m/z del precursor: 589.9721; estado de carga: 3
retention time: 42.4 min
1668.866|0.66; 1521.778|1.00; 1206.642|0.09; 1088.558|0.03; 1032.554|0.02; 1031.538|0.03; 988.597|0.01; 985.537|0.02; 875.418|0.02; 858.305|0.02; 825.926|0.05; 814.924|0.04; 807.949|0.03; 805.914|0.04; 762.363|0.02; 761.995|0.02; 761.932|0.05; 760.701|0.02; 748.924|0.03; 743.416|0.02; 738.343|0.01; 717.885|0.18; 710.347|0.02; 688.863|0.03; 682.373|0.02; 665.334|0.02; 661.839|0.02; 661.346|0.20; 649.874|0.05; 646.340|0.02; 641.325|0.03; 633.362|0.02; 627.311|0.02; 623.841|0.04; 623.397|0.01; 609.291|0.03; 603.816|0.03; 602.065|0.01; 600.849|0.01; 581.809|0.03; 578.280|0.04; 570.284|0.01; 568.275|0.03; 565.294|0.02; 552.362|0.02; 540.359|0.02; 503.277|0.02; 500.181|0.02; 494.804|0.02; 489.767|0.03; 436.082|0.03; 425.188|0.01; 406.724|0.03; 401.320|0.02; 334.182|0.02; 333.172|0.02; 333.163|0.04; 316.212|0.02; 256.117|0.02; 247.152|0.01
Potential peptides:
* VFSLDTGRLNPETYR, fairly confident, 90%
Error: -0.4 ppm
Intensity explained: 70%
Backbone bonds with an ion: 7 of 14
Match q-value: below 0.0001
Order not shown by the fragments: T6-N10, E12-R15
Assignments:
| m/z | ion |
|---|---|
| 1521.78 | y13 |
| 1668.87 | y14 |
| 661.35 | y11 2+ |
| 717.89 | y12 2+ |
| 1206.64 | y10 |
| 825.93 | y14-H2O 2+ |
| 333.16 | y5 2+ |
| 568.28 | y4 |
| 603.82 | y10 2+ |
| 1088.56 | y9-NH3 |
| 1031.54 | y8-NH3 |
| 334.18 | b3 |
| 665.33 | y5 |
| 875.42 | y7-NH3 |
| 762.36 | y6-NH3 |

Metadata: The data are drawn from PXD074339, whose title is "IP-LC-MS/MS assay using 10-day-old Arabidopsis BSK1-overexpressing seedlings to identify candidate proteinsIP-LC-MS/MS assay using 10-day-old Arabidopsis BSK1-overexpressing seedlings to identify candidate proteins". The sample derives from Arabidopsis thaliana. Sample details: material: seedlings; time: 10 days; extract: anti-GFP immunoprecipitation. The sample was digested using trypsin. Spectra from timsTOF Pro, fragmentation method CID.